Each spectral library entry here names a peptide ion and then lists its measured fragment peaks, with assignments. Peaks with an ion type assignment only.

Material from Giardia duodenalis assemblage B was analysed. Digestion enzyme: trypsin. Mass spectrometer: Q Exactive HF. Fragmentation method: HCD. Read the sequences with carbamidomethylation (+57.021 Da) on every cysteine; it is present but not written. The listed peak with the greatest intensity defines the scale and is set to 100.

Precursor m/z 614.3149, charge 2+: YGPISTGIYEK
86.097, int 49 [Imm-L/I]
102.055, int 6 [Imm-E]
129.102, int 100 [y1-H2O]
130.086, int 15 [y1-NH3]
136.076, int 36 [Imm-Y]
147.113, int 22 [y1]
439.217, int 8 [y3]
504.277, int 12 [y9^2]
609.325, int 5 [y5]
710.374, int 6 [y6]
797.402, int 37 [y7]
910.485, int 8 [y8]
Confidence in the match: 0.99

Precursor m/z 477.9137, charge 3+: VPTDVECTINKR
102.055, int 6 [Imm-E]
169.133, int 14 [a2]
171.113, int 20 [int. PT-CO]
175.119, int 26 [y1]
189.086, int 5 [int. TD-CO]
197.127, int 10 [b2]
199.108, int 10 [int. PT]
217.081, int 15 [int. TD]
229.118, int 6 [int. VE]
303.214, int 5 [y2]
314.134, int 12 [int. PTD]
385.206, int 7 [a4]
396.214, int 9 [y6^2]
413.201, int 13 [b4]
417.255, int 23 [y3]
444.890, int 100 [y11^3]
451.726, int 12 [y7-H2O^2]
460.733, int 13 [y7^2]
510.268, int 28 [y8^2]
530.343, int 19 [y4]
542.247, int 7 [int. PTDVE]
567.782, int 45 [y9^2]
609.297, int 10 [y10-H2O^2]
618.307, int 70 [y10^2]
623.298, int 19 [b6-H2O]
631.391, int 15 [y5]
666.829, int 34 [y11^2]
791.417, int 34 [y6]
920.450, int 33 [y7]
1019.520, int 13 [y8]
1134.551, int 10 [y9]
1235.604, int 9 [y10]
Confidence in the match: 0.99

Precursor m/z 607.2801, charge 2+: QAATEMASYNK
84.045, int 19 [Imm-E-H2O]
84.081, int 36 [Imm-K-NH3]
87.056, int 10 [Imm-N]
101.071, int 14 [a1]
102.055, int 17 [Imm-E]
129.102, int 100 [y1-H2O]
130.087, int 13 [y1-NH3]
136.076, int 30 [Imm-Y]
147.113, int 26 [y1]
172.108, int 29 [a2]
182.092, int 18 [b2-H2O]
183.076, int 15 [b2-NH3]
200.103, int 28 [b2]
244.130, int 16 [y2-NH3]
253.130, int 10 [b3-H2O]
254.114, int 13 [b3-NH3]
261.155, int 31 [y2]
271.141, int 10 [b3]
355.158, int 13 [b4-NH3]
424.215, int 13 [y3]
483.222, int 9 [b5-H2O]
484.205, int 9 [b5-NH3]
511.248, int 23 [y4]
582.289, int 28 [y5]
598.274, int 63 [precursor-H2O^2]
713.327, int 38 [y6]
842.371, int 21 [y7]
943.410, int 17 [y8]
1014.460, int 26 [y9]
Confidence in the match: 0.99

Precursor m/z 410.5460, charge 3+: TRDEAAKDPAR
102.055, int 4 [Imm-E]
112.087, int 4 [Imm-R-NH3]
158.092, int 4 [y1-NH3]
169.097, int 3 [int. PA]
172.108, int 7 [y3^2]
175.119, int 28 [y1]
200.140, int 5 [int. AK]
241.131, int 4 [b2-NH3]
285.156, int 4 [y5-NH3^2]
293.669, int 6 [y5^2]
325.197, int 3 [y3-H2O]
326.183, int 3 [y3-NH3]
329.187, int 4 [y6^2]
343.209, int 100 [y3]
364.706, int 3 [y7^2]
373.184, int 8 [b3]
404.873, int 4 [precursor-NH3^3]
435.211, int 7 [b8-H2O^2]
435.705, int 3 [b8-NH3^2]
444.214, int 21 [b8^2]
458.236, int 23 [y4]
474.231, int 3 [a4]
502.227, int 19 [b4]
545.269, int 4 [a5]
573.263, int 24 [b5]
586.333, int 7 [y5]
616.304, int 19 [a6]
644.299, int 30 [b6]
657.368, int 4 [y6]
728.403, int 6 [y7]
772.394, int 3 [b7]
Confidence in the match: 0.99